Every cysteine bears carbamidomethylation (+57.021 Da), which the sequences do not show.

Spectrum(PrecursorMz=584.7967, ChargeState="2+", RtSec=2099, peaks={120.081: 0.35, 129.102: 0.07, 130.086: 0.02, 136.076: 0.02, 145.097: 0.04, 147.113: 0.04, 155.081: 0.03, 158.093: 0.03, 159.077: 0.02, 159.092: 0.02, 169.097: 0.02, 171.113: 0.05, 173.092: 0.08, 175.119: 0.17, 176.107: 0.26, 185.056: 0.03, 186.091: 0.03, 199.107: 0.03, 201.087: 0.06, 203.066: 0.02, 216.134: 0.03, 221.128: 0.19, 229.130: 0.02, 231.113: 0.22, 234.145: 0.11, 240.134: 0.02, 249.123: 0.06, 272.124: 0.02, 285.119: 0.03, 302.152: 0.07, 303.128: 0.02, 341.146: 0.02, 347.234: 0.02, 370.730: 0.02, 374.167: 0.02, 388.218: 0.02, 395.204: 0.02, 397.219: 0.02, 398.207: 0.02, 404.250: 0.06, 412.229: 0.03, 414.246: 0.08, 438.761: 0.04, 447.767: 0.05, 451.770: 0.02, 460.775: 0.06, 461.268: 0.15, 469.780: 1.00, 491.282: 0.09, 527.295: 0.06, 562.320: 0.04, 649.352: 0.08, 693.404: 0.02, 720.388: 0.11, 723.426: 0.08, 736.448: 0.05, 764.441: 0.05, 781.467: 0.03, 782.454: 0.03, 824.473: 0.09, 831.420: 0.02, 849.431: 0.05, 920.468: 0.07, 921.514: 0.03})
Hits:
#1 FTAEASASGISK, probability 0.99
Modifications: none
Calculated mass: 1167.5772 Da
Mass error: +1.4 ppm
Share of listed intensity explained: 36%
Bond coverage: 9 of 11
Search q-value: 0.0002
Protein: Alpha-2-macroglobulin family protein (TDE_2137, Q73KT0)
Residues: 1300-1311
Protein's organism: Treponema denticola
Neutral mass: 1167.579 Da
Stretches of unproven order: F1-T2, G9-I10
Labelled peaks: 120.081 -> immonium F, 231.113 -> b(2)-H2O, 221.128 -> a(2), 720.388 -> y(8), 234.145 -> y(2), 491.282 -> y(5), 649.352 -> y(7), 920.468 -> y(10), 129.102 -> y(1)-H2O, 302.152 -> b(3)-H2O, 249.123 -> b(2), 404.250 -> y(4), 849.431 -> y(9), 562.320 -> y(6), 147.113 -> y(1), 216.134 -> y(2)-H2O, 130.086 -> y(1)-NH3, 272.124 -> internal AEA, 831.420 -> y(9)-H2O, 303.128 -> internal SASG

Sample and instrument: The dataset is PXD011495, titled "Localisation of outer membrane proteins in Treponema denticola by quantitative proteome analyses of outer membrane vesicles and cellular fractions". Organism(s): Treponema denticola ATCC 35405. Experimental condition: strain: ATCC 35405. Protease: trypsin. These spectra were measured on Q Exactive.